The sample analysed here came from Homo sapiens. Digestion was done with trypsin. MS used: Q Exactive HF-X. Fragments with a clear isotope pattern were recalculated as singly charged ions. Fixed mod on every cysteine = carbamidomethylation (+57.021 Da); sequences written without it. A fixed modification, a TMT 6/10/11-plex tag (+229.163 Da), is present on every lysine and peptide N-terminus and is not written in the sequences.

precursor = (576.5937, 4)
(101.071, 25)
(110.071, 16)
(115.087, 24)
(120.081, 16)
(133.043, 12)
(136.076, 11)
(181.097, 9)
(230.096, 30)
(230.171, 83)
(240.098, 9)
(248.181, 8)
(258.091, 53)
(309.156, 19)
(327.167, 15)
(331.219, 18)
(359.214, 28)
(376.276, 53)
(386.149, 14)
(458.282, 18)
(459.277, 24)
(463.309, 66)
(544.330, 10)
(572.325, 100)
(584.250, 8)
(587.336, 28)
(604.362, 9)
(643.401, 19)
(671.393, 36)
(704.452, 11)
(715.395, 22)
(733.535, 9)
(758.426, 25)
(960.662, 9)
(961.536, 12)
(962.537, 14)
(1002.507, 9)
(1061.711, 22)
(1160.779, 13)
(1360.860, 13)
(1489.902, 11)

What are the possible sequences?
TQQQVEAEVTNIKK (99%)

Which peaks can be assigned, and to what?
Imm-Q (101.071), tag ion (230.171), b1 (331.219), y1 (376.276), b2 (459.277), b3 (587.336), b4 (715.395), y2 (733.535), y4 (960.662), y5 (1061.711), y6 (1160.779), y8 (1360.860), y9 (1489.902)

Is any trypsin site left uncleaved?
1 missed: after K13.

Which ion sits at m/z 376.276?
At m/z 376.276 the ion is y1, which denotes the last residue (K), charge 1+.

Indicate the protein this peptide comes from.
COP9 signalosome complex subunit 7b (COPS7B, Q9H9Q2), residues 205 to 218.

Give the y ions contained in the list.
y1, y2, y4, y5, y6, y8 and y9.